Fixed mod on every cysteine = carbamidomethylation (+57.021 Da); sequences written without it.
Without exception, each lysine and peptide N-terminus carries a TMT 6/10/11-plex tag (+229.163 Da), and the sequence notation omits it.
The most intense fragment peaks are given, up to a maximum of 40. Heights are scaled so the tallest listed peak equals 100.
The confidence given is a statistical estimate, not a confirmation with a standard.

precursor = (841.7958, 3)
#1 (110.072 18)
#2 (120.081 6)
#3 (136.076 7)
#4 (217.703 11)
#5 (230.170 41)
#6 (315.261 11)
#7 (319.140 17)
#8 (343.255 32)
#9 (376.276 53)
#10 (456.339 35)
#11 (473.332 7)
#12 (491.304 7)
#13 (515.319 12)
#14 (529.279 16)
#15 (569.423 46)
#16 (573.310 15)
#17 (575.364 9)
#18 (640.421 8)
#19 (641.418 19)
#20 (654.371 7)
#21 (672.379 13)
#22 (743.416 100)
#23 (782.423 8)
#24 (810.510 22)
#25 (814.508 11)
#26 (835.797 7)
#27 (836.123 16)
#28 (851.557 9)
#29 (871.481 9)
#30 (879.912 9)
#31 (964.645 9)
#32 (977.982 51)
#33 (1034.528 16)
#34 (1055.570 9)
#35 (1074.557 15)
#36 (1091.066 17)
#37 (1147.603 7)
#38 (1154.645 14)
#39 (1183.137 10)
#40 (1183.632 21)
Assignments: [(376.276, "y1"), (491.304, "y2"), (654.371, "y3"), (782.423, "y4"), (879.912, "y14^2+"), (977.982, "y16^2+"), (1034.528, "y17^2+"), (1091.066, "y18^2+"), (343.255, "b1"), (456.339, "b2"), (569.423, "b3"), (315.261, "a1"), (835.797, "parent-18^3+"), (836.123, "parent-17^3+"), (136.076, "immonium Y"), (230.170, "tag ion")]
Best candidate: LILPVGPAGGNQMLEQYDK with a sodium ion in place of a proton (+21.982 Da) (unlocalised), 40%

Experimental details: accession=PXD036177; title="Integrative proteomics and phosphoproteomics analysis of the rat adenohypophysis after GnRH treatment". This sample is of Rattus norvegicus origin. Sample details: material: adenohypophysis; multiplexed conditions: negative control and GnRH (gonadorelin) treated. The digestion used trypsin. Instrument: Q Exactive HF (fragmentation by HCD).